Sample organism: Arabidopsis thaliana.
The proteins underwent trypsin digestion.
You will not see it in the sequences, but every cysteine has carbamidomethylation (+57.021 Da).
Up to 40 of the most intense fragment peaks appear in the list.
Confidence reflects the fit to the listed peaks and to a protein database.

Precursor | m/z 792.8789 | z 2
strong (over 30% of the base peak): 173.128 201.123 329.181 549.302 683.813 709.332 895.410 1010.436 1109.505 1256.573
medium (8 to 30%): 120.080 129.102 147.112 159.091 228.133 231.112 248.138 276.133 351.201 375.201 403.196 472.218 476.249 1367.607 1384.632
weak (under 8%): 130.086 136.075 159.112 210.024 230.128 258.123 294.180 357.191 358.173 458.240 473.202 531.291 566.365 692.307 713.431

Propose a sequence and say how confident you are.
TVQFVDWCPTGFK
Chance of being right: 99%

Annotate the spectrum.
147.11 is y1; 294.18 is y2; 351.20 is y3; 549.30 is y5; 709.33 is y6; 895.41 is y7; 1010.44 is y8; 1109.51 is y9; 1256.57 is y10; 1384.63 is y11; 201.12 is b2; 329.18 is b3; 476.25 is b4; 129.10 is y1-H2O; 130.09 is y1-NH3; 531.29 is y5-H2O; 692.31 is y6-NH3; 1367.61 is y11-NH3; 683.81 is y11-H2O++; 458.24 is b4-H2O; 173.13 is a2; 228.13 is internal-VQ; 248.14 is internal-QF-CO; 276.13 is internal-QF; 375.20 is internal-VQF; 403.20 is internal-PTGF; 120.08 is immonium F; 159.09 is immonium W

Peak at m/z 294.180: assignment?
mz=294.180; ion=y2; description=the last 2 residues (FK), charge 1+

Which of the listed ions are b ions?
b2, b3 and b4.

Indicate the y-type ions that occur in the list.
y1, y2, y3, y5, y6, y7, y8, y9, y10 and y11.